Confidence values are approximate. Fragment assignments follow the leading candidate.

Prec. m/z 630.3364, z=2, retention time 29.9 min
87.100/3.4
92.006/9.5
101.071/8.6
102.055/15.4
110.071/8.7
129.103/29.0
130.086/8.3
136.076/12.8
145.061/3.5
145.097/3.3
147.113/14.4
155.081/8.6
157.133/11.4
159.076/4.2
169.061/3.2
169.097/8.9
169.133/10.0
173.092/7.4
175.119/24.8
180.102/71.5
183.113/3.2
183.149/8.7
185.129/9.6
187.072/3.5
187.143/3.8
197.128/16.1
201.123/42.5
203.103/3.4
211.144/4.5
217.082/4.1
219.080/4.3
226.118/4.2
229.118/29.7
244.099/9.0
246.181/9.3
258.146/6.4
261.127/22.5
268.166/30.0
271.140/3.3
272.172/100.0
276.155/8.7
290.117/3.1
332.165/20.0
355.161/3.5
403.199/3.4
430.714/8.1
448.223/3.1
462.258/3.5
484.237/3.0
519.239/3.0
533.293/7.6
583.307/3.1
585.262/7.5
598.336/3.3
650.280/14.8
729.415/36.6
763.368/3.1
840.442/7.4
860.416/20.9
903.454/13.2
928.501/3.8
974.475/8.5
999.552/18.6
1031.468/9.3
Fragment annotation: {"imm(Q)": 101.07, "imm(E)": 102.06, "y1-H2O": 129.10, "y1-NH3": 130.09, "y1": 147.11, "b2-CH4SO": 197.13, "y2": 246.18, "b2": 261.13, "b3-CH4SO": 268.17, "b3": 332.17, "b4": 403.20, "y4": 462.26, "y5": 533.29, "precursor-CH4SO^2": 598.34, "y7": 729.42, "y8-NH3": 840.44, "y10": 999.55}
Peptide: LM(ox)AAQPVASEVK, probability 99%
Modifications: oxidation on M2
Elemental formula: C54H94N14O18S
Intensity explained: 32%
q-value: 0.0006
Species: Phaeocystis antarctica
Apparently also in the isolation window: VEGNPIMQDEK (2+, m/z 630.30): b2 229.12, y2 276.16, y4 519.24, y5 650.28, y6 763.37, y7 860.42

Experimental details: Sample organism: Phaeocystis antarctica. Protease: trypsin. Instrument = Q Exactive.